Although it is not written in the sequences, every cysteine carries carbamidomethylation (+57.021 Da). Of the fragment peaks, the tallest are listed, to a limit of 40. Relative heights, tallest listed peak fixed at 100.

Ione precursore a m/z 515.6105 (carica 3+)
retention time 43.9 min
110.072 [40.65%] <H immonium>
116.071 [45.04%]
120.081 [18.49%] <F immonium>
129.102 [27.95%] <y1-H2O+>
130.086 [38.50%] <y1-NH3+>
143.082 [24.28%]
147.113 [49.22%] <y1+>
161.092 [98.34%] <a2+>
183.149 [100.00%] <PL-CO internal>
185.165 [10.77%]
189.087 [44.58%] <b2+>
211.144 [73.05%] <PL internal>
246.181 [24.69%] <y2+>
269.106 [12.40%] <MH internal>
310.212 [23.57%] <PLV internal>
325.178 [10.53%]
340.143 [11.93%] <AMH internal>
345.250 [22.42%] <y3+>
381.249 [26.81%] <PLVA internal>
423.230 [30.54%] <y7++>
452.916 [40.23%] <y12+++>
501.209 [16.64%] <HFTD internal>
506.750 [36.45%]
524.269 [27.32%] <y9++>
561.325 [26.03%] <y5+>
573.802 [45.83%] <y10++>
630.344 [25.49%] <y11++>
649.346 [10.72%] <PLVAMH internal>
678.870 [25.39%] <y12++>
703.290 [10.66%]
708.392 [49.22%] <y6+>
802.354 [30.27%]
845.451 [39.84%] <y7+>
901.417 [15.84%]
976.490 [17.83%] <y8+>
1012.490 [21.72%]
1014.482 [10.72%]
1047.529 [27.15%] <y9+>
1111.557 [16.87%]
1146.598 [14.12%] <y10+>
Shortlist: {"TSPLVAMHFTDVVK": "99%"}
Chemical formula: C70H113N17O20S
Precursor mass error: +1.8 ppm
Explained intensity: 81%
Bonds covered: 11 of 13
Species: Homo sapiens
Residues the ladder does not order: T1-S2, T10-D11

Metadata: Sample from Homo sapiens. Precursor fragmentation: HCD.